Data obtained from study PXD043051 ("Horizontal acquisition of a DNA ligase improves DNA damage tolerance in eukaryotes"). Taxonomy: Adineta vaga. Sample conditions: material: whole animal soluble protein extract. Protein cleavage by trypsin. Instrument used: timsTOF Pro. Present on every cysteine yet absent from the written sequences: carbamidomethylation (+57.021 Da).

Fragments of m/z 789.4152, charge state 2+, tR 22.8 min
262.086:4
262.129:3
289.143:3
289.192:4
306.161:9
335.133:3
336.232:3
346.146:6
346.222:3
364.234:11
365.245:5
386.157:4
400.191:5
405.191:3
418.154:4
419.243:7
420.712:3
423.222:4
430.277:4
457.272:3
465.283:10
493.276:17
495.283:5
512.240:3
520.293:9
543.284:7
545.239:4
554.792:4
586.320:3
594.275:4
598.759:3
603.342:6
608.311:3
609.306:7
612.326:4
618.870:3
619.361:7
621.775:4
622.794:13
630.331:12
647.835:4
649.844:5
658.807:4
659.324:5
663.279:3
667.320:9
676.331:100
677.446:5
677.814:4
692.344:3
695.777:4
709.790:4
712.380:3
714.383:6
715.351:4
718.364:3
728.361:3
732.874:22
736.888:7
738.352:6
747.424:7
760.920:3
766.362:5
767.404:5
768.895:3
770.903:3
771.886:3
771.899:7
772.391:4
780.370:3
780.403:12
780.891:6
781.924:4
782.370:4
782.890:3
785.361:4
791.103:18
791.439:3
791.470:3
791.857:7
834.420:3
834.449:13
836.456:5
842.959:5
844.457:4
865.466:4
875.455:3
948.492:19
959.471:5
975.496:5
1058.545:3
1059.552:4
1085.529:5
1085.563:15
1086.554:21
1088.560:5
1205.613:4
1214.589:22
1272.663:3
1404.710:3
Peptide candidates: unidentified
Neutral mass: 1576.816 Da